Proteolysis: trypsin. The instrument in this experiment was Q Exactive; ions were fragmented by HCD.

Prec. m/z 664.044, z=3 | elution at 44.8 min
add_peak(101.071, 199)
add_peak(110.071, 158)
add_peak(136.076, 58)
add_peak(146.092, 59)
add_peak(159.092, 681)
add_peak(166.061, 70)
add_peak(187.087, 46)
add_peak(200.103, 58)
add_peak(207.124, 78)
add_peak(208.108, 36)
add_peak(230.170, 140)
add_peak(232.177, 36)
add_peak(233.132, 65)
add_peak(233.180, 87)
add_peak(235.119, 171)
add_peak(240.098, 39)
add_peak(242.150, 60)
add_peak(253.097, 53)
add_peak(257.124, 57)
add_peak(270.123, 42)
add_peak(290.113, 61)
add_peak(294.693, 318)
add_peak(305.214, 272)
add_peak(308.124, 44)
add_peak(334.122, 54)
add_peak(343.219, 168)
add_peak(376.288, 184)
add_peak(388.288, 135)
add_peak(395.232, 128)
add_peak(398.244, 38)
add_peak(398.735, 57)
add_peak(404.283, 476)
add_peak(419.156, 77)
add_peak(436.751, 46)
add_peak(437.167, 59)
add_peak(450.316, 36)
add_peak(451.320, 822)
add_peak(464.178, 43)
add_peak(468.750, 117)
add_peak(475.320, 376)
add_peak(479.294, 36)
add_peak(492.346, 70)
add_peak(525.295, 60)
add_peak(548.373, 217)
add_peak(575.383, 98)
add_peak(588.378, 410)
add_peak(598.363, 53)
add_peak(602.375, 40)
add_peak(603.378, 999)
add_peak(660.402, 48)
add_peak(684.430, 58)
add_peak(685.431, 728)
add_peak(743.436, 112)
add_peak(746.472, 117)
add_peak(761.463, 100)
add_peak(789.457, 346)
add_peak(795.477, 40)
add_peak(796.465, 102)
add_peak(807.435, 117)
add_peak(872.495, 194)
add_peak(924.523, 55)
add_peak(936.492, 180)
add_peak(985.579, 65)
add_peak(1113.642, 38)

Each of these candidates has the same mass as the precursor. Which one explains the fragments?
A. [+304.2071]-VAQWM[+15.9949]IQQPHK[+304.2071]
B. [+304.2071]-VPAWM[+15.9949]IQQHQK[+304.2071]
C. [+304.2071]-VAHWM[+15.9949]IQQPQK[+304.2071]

A; [+304.2071]-VAQWM[+15.9949]IQQPHK[+304.2071].

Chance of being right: 99%
Peak identities: 101.071 imm(Q), 110.071 imm(H), 159.092 imm(W), 200.103 int AQ, 207.124 int PH-CO, 235.119 int PH, 242.150 int IQ, 257.124 int QQ, 294.693 y2^2+, 305.214 cleaved tag, 334.122 int WM[+15.9949], 343.219 y3^2+, 376.288 a1, 398.735 y4-NH3^2+, 404.283 b1, 451.320 y1, 475.320 b2, 575.383 a3, 588.378 y2, 603.378 b3, 685.431 y3, 761.463 a4, 789.457 b4, 795.477 y4-H2O, 796.465 y4-NH3, 872.495 b5-CH4SO, 924.523 y5-NH3, 936.492 b5, 985.579 b6-CH4SO, 1113.642 b7-CH4SO